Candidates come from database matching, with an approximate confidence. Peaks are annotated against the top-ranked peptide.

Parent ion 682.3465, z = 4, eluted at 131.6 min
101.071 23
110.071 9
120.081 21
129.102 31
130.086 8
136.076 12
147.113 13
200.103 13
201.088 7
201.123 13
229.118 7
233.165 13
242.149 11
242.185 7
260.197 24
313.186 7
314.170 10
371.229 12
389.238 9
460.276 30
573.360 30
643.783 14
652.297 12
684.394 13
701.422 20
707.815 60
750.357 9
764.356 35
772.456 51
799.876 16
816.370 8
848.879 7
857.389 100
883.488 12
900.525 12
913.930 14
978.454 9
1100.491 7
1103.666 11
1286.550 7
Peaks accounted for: {"101.071": "immonium Q", "110.071": "immonium H", "120.081": "immonium F", "129.102": "y1-18", "130.086": "y1-17", "147.113": "y1", "200.103": "internal QA", "201.088": "internal AE", "201.123": "internal DL-28", "229.118": "internal DL", "242.149": "internal QI", "242.185": "b2", "260.197": "y2", "313.186": "internal QIA", "314.170": "internal IAE", "371.229": "b3", "389.238": "y3", "460.276": "y4", "573.360": "y5", "643.783": "b11^2", "684.394": "y6-17", "701.422": "y6", "707.815": "b12^2", "764.356": "b13^2", "772.456": "y7", "799.876": "b14^2", "816.370": "b8", "848.879": "b15-17^2", "857.389": "b15^2", "883.488": "y8-17", "913.930": "b16^2"}
Peptide: KLEGDASDFH[Carbamidomethyl]EQIADLQAQIAELK, probability 0.40; KLEGDASDFHE[Carbamidomethyl]QIADLQAQIAELK, probability 0.40
The doubt is over which residue is modified.
Protein match: Myosin-11 (Myh11, O08638); Location: 1059-1082; Protein's organism: Mus musculus; Observed mass: 2725.357 Da

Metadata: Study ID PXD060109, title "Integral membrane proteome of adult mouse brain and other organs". Source species: Mus musculus. Conditions of this sample: genotype: wild type; material: bladder; extract: integral membrane fraction (carbonate-extracted); time: adult. Digestion: trypsin.